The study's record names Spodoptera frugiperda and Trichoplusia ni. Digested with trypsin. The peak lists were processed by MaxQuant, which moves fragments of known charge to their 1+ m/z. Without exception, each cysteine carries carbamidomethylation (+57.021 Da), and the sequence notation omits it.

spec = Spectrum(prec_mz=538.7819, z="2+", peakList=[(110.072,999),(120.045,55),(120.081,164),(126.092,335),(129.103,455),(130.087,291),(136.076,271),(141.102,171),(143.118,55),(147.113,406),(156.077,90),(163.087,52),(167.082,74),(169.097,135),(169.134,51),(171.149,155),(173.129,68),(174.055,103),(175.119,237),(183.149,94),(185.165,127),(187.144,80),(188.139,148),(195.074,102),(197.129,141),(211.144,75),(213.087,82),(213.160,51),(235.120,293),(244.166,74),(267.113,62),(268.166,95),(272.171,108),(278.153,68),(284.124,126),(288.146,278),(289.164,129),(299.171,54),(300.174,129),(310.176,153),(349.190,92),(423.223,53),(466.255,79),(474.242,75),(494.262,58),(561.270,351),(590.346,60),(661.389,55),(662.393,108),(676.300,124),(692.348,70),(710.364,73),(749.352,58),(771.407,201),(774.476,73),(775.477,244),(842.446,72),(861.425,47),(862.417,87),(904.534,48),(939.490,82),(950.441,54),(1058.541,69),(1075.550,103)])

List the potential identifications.
HPAPLPDAMK - near certain, 99%

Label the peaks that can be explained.
* 147.113 = y1
* 278.153 = y2
* 349.190 = y3
* 561.270 = y5
* 771.407 = y7
* 842.446 = y8
* 939.490 = y9
* 235.120 = b2
* 129.103 = y1-H2O
* 130.087 = y1-NH3
* 288.146 = b3-H2O
* 710.364 = b7-H2O
* 284.124 = int. PDA
* 423.223 = int. PLPD
* 494.262 = int. PLPDA
* 110.072 = Imm-H